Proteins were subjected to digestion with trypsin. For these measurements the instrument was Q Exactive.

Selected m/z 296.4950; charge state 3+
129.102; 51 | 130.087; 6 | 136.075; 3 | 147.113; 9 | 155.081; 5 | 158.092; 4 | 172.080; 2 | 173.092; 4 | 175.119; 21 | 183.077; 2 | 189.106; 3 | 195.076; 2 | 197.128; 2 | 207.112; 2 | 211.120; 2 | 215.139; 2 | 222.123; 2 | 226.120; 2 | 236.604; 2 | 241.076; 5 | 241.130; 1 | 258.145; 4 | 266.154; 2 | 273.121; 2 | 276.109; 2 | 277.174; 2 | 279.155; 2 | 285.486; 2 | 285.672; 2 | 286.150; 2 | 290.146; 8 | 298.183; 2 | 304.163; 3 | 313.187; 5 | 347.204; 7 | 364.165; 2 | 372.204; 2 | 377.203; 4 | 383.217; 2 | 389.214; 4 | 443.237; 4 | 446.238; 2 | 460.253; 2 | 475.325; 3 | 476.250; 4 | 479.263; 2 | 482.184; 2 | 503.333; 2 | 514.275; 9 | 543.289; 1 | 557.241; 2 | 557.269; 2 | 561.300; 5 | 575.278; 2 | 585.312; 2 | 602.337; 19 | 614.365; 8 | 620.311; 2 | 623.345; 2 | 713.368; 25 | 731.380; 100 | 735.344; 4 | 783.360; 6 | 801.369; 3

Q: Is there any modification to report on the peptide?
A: No, nothing to report.

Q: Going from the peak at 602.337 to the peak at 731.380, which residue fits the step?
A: The gap comes to 129.043. The residue that fits is glutamate (E), residue mass 129.043.

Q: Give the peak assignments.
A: a2 129.102 | y1-NH3 158.092 | y1 175.119 | y3-NH3++ 222.123 | a3 258.145 | y4++ 266.154 | y2-H2O 286.150 | y2 304.163 | y3-NH3 443.237 | y4-NH3 514.275 | y5-NH3 585.312 | y5 602.337 | y6 731.380

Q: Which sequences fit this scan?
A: GVEAARER
Probability: 0.99
Apparently also in the isolation window: SCHTAVDR (3+), giving y2 290.146 | y3 389.214 | y4 460.253 | y5 561.300 | y7 801.369